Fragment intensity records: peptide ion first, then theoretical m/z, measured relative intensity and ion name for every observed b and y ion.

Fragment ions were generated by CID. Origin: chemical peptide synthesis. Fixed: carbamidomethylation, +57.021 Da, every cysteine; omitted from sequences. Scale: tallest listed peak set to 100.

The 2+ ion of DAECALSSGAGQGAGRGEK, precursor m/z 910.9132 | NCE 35
316.114 3 b3
333.177 3 y3
476.145 2 b4
489.278 3 y4
546.299 16 y5
547.182 14 b5
581.284 3 y13^2+
617.337 6 y6
660.266 10 b6
673.345 7 y15^2+
674.358 26 y7
744.828 7 b16^2+
747.298 5 b7
753.360 38 y16^2+
802.417 9 y8
817.881 17 y17^2+
834.330 2 b8
837.860 3 b18^2+
853.400 88 y18^2+
859.438 42 y9
891.351 2 b9
930.475 14 y10
962.388 5 b10
987.497 42 y11
1074.529 52 y12
1147.468 2 b12
1161.561 100 y13
1204.490 3 b13
1274.645 29 y14
1275.527 4 b14
1345.682 15 y15
1488.650 8 b16
1505.713 4 y16
1545.671 3 b17
1674.714 10 b18

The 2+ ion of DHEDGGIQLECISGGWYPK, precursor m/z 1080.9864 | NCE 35
382.136 19 b3
407.229 26 y3
497.163 23 b4
534.253 2 y9^2+
547.741 2 b10^2+
554.184 6 b5
593.308 12 y4
611.206 20 b6
627.756 3 b11^2+
650.330 13 y5
655.316 1 y11^2+
684.298 2 b12^2+
707.351 41 y6
719.345 3 y12^2+
724.290 56 b7
756.325 6 b14^2+
775.887 2 y13^2+
794.383 80 y7
804.398 1 y14^2+
832.909 4 y15^2+
852.348 57 b8
877.876 18 b16^2+
890.422 3 y16^2+
907.467 23 y8
954.943 16 y17^2+
959.407 17 b17^2+
965.432 67 b9
1007.934 10 b18^2+
1023.473 100 y18^2+
1067.498 69 y9
1094.475 30 b10
1196.541 76 y10
1254.505 15 b11
1309.625 85 y11
1367.590 40 b12
1437.683 97 y12
1454.622 17 b13
1511.643 6 b14
1550.767 18 y13
1568.665 10 b15
1607.789 19 y14
1664.810 61 y15
1754.744 41 b16
1779.837 31 y16
1908.880 18 y17
1917.807 48 b17

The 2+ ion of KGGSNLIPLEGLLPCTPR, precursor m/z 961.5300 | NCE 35
444.220 2 b5
557.304 5 b6
626.840 1 y11^2+
630.303 22 y5
670.388 27 b7
743.387 5 y6
767.441 1 b8
840.461 2 y15^2+
856.471 2 y7
868.972 2 y16^2+
880.525 2 b9
897.483 2 y17^2+
913.492 13 y8
1009.568 5 b10
1042.535 4 y9
1066.589 1 b11
1155.619 2 y10
1179.673 3 b12
1252.672 100 y11
1292.757 14 b13
1365.756 8 y12
1478.840 2 y13

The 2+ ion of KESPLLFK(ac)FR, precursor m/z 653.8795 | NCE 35
258.145 9 b2
322.187 7 y2
345.177 12 b3
481.795 11 y7^2+
492.293 23 y3
493.289 4 b8^2+
525.311 11 y8^2+
555.314 4 b5
589.832 1 y9^2+
639.361 58 y4
668.398 8 b6
752.445 31 y5
815.466 8 b7
865.529 11 y6
962.582 100 y7
985.572 5 b8
1049.614 96 y8
1132.640 5 b9
1178.657 58 y9

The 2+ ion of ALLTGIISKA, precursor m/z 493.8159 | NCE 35
185.128 29 b2
218.150 8 y2
298.213 20 b3
305.182 22 y3
399.260 29 b4
401.755 28 y8^2+
418.266 25 y4
449.292 72 b9^2+
456.282 8 b5
458.297 5 y9^2+
531.350 11 y5
569.366 100 b6
588.372 43 y6
682.450 32 b7
689.419 63 y7
769.482 14 b8
802.503 79 y8
897.577 11 b9

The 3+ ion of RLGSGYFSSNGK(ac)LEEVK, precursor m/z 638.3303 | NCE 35
246.181 9 y2
252.637 1 y4^2+
270.192 1 b2
317.669 2 b6^2+
327.214 6 b3
375.224 25 y3
391.203 8 b7^2+
394.232 2 y6^2+
414.246 1 b4
422.742 10 y7^2+
434.719 13 b8^2+
471.267 7 b5
478.235 8 b9^2+
479.764 9 y8^2+
504.266 33 y4
523.280 12 y9^2+
535.257 17 b10^2+
563.767 13 b11^2+
566.796 19 y10^2+
617.350 37 y5
634.331 2 b6
648.820 9 b12^2+
705.362 32 b13^2+
721.862 2 y12^2+
750.372 4 y13^2+
769.884 53 b14^2+
781.399 22 b7
787.456 12 y6
822.399 2 y15^2+
834.405 56 b15^2+
844.477 28 y7
868.431 14 b8
878.941 1 y16^2+
883.939 100 b16^2+
955.463 5 b9
958.520 18 y8
1045.552 9 y9
1069.506 4 b10
1126.528 1 b11
1132.584 3 y10